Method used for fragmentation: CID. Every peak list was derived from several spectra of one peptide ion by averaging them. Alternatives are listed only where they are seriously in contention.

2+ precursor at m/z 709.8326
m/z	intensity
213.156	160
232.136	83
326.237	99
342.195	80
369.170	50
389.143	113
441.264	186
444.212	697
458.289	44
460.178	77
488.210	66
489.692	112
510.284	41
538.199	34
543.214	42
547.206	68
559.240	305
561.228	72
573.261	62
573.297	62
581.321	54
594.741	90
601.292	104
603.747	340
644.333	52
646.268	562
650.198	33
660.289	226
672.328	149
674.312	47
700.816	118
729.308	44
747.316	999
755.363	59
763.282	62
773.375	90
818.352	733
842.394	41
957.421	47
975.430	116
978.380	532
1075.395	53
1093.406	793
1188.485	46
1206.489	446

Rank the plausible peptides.
VLLDC[Carbamidomethyl]ATSDPDGR
Posterior probability: 0.99

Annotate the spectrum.
y_7 (747.316); y_10 (1093.406); y_8 (818.352); y_4 (444.212); y_6 (646.268); y_9 (978.380); y_11 (1206.489); y_11^2 (603.747); y_5 (559.240); y_12^2 (660.289); b_4 (441.264); b_2 (213.156); b_6 (672.328); precursor-H2O^2 (700.816); b_9 (975.430); LDC[Carbamidomethyl] internal (389.143); y_9^2 (489.692); b_5 (601.292); b_3 (326.237); y_11-H2O^2 (594.741); b_7 (773.375); y_2 (232.136); LLD internal (342.195); LDC[Carbamidomethyl]A internal (460.178); y_10^2 (547.206); a_5 (573.297); b_7-H2O (755.363); y_10-H2O (1075.395); a_6 (644.333); b_9-H2O (957.421); y_11-H2O (1188.485); y_7-H2O (729.308); b_8-H2O (842.394); y_10-H2O^2 (538.199)

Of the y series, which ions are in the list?
y2, y4, y5, y6, y7, y8, y9, y10, y11 and y12.

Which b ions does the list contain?
b2, b3, b4, b5, b6, b7 and b9.